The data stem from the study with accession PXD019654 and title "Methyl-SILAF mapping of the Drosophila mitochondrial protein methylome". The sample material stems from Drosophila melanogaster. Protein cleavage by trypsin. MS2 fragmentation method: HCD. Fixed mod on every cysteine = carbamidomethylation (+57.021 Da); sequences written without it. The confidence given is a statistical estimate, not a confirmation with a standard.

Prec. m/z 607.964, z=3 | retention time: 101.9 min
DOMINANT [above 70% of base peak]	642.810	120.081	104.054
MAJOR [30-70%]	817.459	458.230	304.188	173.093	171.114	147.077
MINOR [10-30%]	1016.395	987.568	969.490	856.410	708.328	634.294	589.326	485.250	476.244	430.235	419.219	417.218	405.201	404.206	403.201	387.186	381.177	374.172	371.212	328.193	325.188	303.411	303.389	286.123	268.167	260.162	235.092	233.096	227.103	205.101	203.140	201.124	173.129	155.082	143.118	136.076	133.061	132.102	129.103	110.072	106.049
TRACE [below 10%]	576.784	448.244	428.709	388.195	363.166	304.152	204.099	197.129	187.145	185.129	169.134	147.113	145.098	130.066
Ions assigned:
104.05 immonium M
110.07 immonium H
120.08 immonium F
136.08 immonium Y
147.08 y2
260.16 y3
428.71 b7 2+
476.24 b8-H2O 2+
485.25 b8 2+
576.78 b10-H2O 2+
634.29 b11-NH3 2+
642.81 b11 2+
708.33 b12 2+
856.41 b7
969.49 b8
Sequence: YRGHLDNISNNMFIGA
Confidence: 85%
Elemental formula: C79H120N24O24S
Theoretical neutral mass: 1820.8628 Da
Matched intensity: 33%
Bond coverage: 6 of 15
Specificity: one end was not made by the enzyme
Residues whose order the peaks leave open: Y1-N7, S9-N11, G15-A16